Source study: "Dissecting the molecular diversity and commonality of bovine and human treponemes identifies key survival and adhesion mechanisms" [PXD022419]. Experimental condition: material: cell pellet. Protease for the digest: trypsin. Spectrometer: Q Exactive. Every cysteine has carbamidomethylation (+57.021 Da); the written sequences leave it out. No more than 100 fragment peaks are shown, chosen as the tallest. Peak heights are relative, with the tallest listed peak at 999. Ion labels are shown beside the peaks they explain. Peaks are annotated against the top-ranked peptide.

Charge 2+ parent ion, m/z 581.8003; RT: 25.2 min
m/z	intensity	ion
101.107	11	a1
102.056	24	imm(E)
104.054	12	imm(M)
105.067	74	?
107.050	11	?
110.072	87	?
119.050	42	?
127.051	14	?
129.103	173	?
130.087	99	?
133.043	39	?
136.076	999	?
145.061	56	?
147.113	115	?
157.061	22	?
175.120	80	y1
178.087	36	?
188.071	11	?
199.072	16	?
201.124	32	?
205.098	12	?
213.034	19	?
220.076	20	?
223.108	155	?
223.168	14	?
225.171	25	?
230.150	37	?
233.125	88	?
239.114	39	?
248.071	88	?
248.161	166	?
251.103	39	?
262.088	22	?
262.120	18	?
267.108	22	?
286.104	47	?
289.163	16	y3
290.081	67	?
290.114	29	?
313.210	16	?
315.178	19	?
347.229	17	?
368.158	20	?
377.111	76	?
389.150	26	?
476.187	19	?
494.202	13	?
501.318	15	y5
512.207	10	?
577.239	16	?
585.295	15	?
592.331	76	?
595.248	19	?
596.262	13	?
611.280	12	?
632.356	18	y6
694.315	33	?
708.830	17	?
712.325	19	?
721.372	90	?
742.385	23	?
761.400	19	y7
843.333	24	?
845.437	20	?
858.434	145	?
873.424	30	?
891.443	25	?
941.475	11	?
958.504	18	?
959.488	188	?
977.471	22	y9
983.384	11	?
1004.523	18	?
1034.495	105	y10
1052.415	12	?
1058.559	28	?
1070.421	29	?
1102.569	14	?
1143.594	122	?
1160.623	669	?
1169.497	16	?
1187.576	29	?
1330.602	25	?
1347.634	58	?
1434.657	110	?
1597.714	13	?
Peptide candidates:
1) KGSEEMLVGGR (0.90)
PTMs: none
Chemical formula: C47H83N15O17S
Calculated mass: 1161.5812 Da
Share of listed intensity explained: 6%
Measured neutral mass: 1161.586 Da
Order not fixed by the main ion series: S3-E4, L7-V8
Probably mixed in: RIQEGASMIR (2+), giving 742.385 b7, 873.424 b8, 891.443 y8, 1004.523 y9